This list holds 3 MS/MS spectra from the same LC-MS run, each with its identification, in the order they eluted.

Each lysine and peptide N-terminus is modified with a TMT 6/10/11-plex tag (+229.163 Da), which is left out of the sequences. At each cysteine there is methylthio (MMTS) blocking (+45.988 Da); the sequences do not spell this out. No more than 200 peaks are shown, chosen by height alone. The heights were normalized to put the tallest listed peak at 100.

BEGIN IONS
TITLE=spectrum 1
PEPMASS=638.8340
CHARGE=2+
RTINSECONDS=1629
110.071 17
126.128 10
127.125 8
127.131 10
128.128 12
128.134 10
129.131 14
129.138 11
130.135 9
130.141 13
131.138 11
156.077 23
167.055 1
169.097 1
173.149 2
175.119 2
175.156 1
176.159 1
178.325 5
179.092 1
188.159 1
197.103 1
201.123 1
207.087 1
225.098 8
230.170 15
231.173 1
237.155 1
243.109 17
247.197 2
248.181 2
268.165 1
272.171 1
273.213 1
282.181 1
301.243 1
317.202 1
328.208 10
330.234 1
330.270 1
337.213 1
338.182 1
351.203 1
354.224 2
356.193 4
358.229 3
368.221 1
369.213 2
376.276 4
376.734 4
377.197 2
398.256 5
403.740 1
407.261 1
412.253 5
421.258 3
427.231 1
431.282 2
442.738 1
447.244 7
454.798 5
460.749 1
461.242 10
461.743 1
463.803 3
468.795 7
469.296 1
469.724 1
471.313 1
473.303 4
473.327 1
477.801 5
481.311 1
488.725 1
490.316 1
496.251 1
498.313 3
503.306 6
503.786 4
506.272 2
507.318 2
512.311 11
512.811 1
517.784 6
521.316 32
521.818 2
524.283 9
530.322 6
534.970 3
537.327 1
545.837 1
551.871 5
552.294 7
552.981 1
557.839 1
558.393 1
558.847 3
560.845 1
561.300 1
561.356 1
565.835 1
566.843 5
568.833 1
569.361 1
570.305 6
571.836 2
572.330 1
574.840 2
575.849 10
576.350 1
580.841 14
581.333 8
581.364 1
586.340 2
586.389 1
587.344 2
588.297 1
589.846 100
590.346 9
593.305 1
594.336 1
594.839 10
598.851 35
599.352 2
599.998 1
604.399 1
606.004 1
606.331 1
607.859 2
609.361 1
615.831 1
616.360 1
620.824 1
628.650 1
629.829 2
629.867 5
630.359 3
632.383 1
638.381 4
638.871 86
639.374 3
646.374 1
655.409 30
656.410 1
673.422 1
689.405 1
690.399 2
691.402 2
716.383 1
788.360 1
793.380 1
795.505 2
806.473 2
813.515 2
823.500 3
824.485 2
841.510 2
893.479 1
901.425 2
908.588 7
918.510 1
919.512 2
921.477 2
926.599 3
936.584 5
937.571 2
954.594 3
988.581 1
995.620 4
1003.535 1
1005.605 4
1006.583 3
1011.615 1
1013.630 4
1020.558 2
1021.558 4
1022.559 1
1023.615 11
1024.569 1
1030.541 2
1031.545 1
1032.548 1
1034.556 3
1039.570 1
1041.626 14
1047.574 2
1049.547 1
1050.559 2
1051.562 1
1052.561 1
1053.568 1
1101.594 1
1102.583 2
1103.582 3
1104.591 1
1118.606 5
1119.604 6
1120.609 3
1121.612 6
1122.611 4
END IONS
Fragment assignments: 110.071 [H immonium]; 126.128 [tag reporter]; 127.125 [tag reporter]; 127.131 [tag reporter]; 128.128 [tag reporter]; 128.134 [tag reporter]; 129.131 [tag reporter]; 129.138 [tag reporter]; 130.135 [tag reporter]; 130.141 [tag reporter]; 131.138 [tag reporter]; 156.077 [y1]; 169.097 [internal-PA]; 201.123 [internal-LS]; 225.098 [y2-H2O]; 230.170 [cleaved tag]; 231.173 [cleaved tag iso1]; 243.109 [y2]; 282.181 [internal-PAL]; 317.202 [b1]; 328.208 [b4-H3PO4(2+)]; 338.182 [y3-H2O]; 356.193 [y3]; 369.213 [internal-PALS]; 376.734 [b5-H3PO4(2+)]; 377.197 [b4(2+)]; 412.253 [b6-H3PO4(2+)]; 427.231 [y4]; 461.242 [b6(2+)]; 461.743 [b6(2+) iso1]; 468.795 [b7-H3PO4(2+)]; 469.296 [b7-H3PO4(2+) iso1]; 473.303 [b2]; 506.272 [y5-H2O]; 512.311 [b8-H3PO4(2+)]; 512.811 [b8-H3PO4(2+) iso1]; 517.784 [b7(2+)]; 524.283 [y5]; 552.294 [b8-H2O(2+)]; 558.393 [a3]; 561.300 [b8(2+)]; 569.361 [b3-NH3]; 586.389 [b3]; 589.846 [p-H3PO4(2+)]; 590.346 [p-H3PO4(2+) iso1]; 593.305 [y6-H3PO4]; 629.829 [p-H2O(2+)]; 655.409 [b4-H3PO4]; 656.410 [b4-H3PO4 iso1]; 823.500 [b6-H3PO4]; 893.479 [a6]; 921.477 [b6]; 936.584 [b7-H3PO4]; 1023.615 [b8-H3PO4]; 1034.556 [b7]; 1103.582 [b8-H2O]; 1104.591 [b8-H2O iso1]
Putative peptide: SRLS[Phospho]PALSH
Confidence: 0.98
Molecular formula: C49[13C]4H91N15[15N]O18P; Intensity explained: 48%; Source protein: Myopalladin (Mypn, Q5DTJ9)

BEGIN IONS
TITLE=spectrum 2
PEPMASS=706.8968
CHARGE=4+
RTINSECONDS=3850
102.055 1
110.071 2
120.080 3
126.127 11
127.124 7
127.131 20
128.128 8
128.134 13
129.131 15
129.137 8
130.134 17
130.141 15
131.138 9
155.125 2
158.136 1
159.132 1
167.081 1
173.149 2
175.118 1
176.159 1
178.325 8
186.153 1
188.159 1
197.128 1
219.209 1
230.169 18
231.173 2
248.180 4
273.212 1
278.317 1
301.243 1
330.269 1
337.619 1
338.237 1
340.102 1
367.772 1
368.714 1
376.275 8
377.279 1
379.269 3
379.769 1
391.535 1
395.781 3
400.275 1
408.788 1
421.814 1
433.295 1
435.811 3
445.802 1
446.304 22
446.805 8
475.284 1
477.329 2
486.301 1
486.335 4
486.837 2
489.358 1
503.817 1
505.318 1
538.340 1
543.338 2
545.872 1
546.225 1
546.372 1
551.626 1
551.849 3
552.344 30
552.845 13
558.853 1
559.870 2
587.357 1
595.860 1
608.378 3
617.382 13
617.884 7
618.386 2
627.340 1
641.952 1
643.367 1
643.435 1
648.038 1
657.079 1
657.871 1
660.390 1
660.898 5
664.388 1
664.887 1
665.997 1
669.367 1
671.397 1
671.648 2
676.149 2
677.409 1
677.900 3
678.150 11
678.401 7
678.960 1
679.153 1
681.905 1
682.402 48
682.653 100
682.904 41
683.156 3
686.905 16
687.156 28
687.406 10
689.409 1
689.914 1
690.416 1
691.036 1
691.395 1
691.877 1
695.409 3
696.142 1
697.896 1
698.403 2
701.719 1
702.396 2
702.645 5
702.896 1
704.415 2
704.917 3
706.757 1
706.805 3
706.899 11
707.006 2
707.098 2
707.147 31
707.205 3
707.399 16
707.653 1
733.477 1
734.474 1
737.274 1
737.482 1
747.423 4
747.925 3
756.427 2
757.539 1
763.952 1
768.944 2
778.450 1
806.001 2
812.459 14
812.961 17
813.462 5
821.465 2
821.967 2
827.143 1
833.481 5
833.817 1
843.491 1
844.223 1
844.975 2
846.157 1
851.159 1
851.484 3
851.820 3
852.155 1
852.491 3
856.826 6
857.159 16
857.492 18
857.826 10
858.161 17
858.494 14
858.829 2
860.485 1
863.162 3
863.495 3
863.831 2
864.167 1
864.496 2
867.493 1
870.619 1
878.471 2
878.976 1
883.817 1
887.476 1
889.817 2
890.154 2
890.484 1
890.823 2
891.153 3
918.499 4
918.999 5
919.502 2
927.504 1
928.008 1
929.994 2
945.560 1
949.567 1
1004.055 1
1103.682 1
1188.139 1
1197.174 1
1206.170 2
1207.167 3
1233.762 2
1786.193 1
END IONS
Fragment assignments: 120.080 [F immonium]; 126.127 [tag reporter]; 127.124 [tag reporter]; 127.131 [tag reporter]; 128.128 [tag reporter]; 128.134 [tag reporter]; 129.131 [tag reporter]; 129.137 [tag reporter]; 130.134 [tag reporter]; 130.141 [tag reporter]; 131.138 [tag reporter]; 230.169 [cleaved tag]; 231.173 [cleaved tag iso1]; 376.275 [y1]; 377.279 [y1 iso1]; 379.269 [b3(2+)]; 379.769 [b3(2+) iso1]; 395.781 [y3(2+)]; 400.275 [b2]; 435.811 [b4(2+)]; 446.304 [y4(2+)]; 446.805 [y4(2+) iso1]; 477.329 [b5-H2O(2+)]; 486.335 [b5(2+)]; 486.837 [b5(2+) iso1]; 503.817 [y5(2+)]; 543.338 [y6-H2O(2+)]; 552.344 [y6(2+)]; 552.845 [y6(2+) iso1]; 559.870 [b6(2+)]; 608.378 [b7-H2O(2+)]; 617.382 [b7(2+)]; 617.884 [b7(2+) iso1]; 618.386 [b7(2+) iso2]; 660.390 [y8-H3PO4(2+)]; 660.898 [b8(2+)]; 682.402 [p-H3PO4(4+)]; 682.653 [p-H3PO4(4+) iso1]; 682.904 [p-H3PO4(4+) iso2]; 683.156 [p-H3PO4(4+) iso3]; 695.409 [b9-H2O(2+)]; 702.396 [p-H2O(4+)]; 702.645 [p-NH3(4+)]; 702.896 [p-NH3(4+) iso1]; 704.415 [b9(2+)]; 704.917 [b9(2+) iso1]; 706.899 [p(4+)]; 707.147 [p(4+) iso1]; 707.399 [p(4+) iso2]; 707.653 [p(4+) iso3]; 747.423 [y10-H3PO4(2+)]; 747.925 [y10-H3PO4(2+) iso1]; 757.539 [b3]; 768.944 [b10-H2O(2+)]; 812.459 [b11-H3PO4(2+)]; 812.961 [b11-H3PO4(2+) iso1]; 813.462 [b11-H3PO4(2+) iso2]; 870.619 [b4]; 878.471 [y12-H3PO4(2+)]; 878.976 [y12-H3PO4(2+) iso1]; 918.499 [b13-H3PO4(2+)]; 918.999 [b13-H3PO4(2+) iso1]; 919.502 [b13-H3PO4(2+) iso2]; 1103.682 [y6]; 1233.762 [b7]
Putative peptide: GLKLTFDSSFS[Phospho]PN[Deamidated]TGKK
Confidence: 0.90
Molecular formula: C114[13C]16H211N24[15N]4O38P; Intensity explained: 64%; Source protein: Non-selective voltage-gated ion channel VDAC1 (Vdac1, Q60932)

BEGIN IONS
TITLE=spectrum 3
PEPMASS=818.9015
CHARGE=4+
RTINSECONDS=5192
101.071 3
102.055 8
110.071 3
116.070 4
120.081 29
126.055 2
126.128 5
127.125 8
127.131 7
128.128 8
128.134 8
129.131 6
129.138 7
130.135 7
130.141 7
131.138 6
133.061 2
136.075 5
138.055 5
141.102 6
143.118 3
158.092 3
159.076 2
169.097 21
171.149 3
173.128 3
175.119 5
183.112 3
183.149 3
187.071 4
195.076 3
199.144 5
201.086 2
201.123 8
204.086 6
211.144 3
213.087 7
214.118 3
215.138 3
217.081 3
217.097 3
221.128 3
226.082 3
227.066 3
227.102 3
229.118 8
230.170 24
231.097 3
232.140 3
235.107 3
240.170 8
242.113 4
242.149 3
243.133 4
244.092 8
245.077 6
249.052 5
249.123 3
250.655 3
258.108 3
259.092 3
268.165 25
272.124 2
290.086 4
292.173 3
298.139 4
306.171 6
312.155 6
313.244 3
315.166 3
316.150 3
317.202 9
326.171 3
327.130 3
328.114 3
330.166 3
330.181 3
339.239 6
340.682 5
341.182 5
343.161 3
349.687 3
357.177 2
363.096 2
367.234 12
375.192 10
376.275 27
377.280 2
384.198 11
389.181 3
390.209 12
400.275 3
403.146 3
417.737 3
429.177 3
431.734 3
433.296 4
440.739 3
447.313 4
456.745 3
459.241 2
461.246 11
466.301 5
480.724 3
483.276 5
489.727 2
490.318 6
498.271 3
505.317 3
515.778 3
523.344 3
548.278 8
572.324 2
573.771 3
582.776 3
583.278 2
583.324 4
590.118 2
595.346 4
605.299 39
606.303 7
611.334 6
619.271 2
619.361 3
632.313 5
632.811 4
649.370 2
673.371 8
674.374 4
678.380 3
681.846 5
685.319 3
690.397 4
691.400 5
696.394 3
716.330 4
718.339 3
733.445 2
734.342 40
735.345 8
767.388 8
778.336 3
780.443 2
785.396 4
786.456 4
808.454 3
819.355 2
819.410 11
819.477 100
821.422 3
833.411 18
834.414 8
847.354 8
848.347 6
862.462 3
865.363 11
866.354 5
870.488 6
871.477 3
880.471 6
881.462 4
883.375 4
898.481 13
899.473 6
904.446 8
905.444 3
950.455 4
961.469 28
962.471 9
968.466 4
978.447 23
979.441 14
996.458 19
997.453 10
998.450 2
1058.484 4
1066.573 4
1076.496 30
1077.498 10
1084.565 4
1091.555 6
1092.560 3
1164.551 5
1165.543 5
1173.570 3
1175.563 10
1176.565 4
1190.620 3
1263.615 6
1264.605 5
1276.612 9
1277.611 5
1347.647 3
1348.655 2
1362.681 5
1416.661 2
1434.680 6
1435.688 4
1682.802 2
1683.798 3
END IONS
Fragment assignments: 101.071 [Q immonium]; 102.055 [E immonium]; 120.081 [F immonium]; 126.128 [tag reporter]; 127.125 [tag reporter]; 127.131 [tag reporter]; 128.128 [tag reporter]; 128.134 [tag reporter]; 129.131 [tag reporter]; 129.138 [tag reporter]; 130.135 [tag reporter]; 130.141 [tag reporter]; 131.138 [tag reporter]; 141.102 [internal-PA-CO]; 158.092 [y1-NH3]; 159.076 [internal-SA]; 169.097 [internal-PA]; 171.149 [internal-VV-CO]; 173.128 [internal-SL-CO]; 175.119 [y1]; 183.112 [internal-SL-H2O]; 183.149 [internal-LP-CO]; 187.071 [internal-EG]; 199.144 [internal-VV]; 201.123 [internal-SL]; 211.144 [internal-LP]; 213.087 [internal-ET-H2O]; 217.097 [internal-FS-H2O]; 221.128 [internal-TF-CO]; 229.118 [internal-VE]; 230.170 [cleaved tag]; 231.097 [internal-ET]; 232.140 [y2]; 235.107 [internal-FS]; 244.092 [internal-N[Deamidated]GA]; 249.123 [internal-TF]; 268.165 [internal-PAV]; 272.124 [internal-VN[Deamidated]G]; 298.139 [internal-TVN[Deamidated]-H2O]; 312.155 [internal-VET-H2O]; 316.150 [internal-TVN[Deamidated]]; 317.202 [b1]; 330.166 [internal-VET]; 343.161 [internal-VN[Deamidated]GA]; 357.177 [internal-GAVE]; 367.234 [internal-PAVV]; 390.209 [y4]; 461.246 [y5]; 466.301 [internal-PAVVV]; 483.276 [b3-H3PO4]; 548.278 [y6]; 595.346 [internal-PAVVVE]; 605.299 [y7]; 606.303 [y7 iso1]; 611.334 [b4-H3PO4]; 716.330 [y8-H2O]; 734.342 [y8]; 735.345 [y8 iso1]; 778.336 [b5-H2O]; 785.396 [b6-H3PO4]; 833.411 [y9]; 834.414 [y9 iso1]; 865.363 [b6-H2O]; 866.354 [b6-NH3]; 883.375 [b6]; 898.481 [b7-H3PO4]; 904.446 [y10]; 905.444 [y10 iso1]; 961.469 [y11]; 962.471 [y11 iso1]; 968.466 [a7]; 978.447 [b7-H2O]; 996.458 [b7]; 997.453 [b7 iso1]; 998.450 [b7 iso2]; 1058.484 [y12-H2O]; 1066.573 [b9-H3PO4]; 1076.496 [y12]; 1077.498 [y12 iso1]; 1164.551 [b9]; 1175.563 [y13]; 1176.565 [y13 iso1]; 1263.615 [b10]; 1276.612 [y14]; 1277.611 [y14 iso1]; 1347.647 [y15]; 1348.655 [y15 iso1]; 1362.681 [b11]; 1416.661 [y16-H2O]; 1434.680 [y16]; 1435.688 [y16 iso1]; 1682.802 [y18]; 1683.798 [y18 iso1]
Putative peptide: SPS[Phospho]QSSLPAVVVETFSATVN[Deamidated]GAVEGSAGTGR
Confidence: 0.90
Molecular formula: C133[13C]4H224N36[15N]O53P; Intensity explained: 58%; Source protein: Bridging integrator 1 (Bin1, A0A3Q4EBK4)

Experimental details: The sample was obtained from Mus musculus. Recorded for this sample: strain: C57BL/6J; material: quadriceps muscle; extract: TiO2 phosphopeptide enrichment (acetyl-lysine flow-through); sex: female; mixed groups: young, aged, aged + Corylin, pooled reference. Digestion was done with trypsin. The peptides were measured on Orbitrap Fusion Lumos.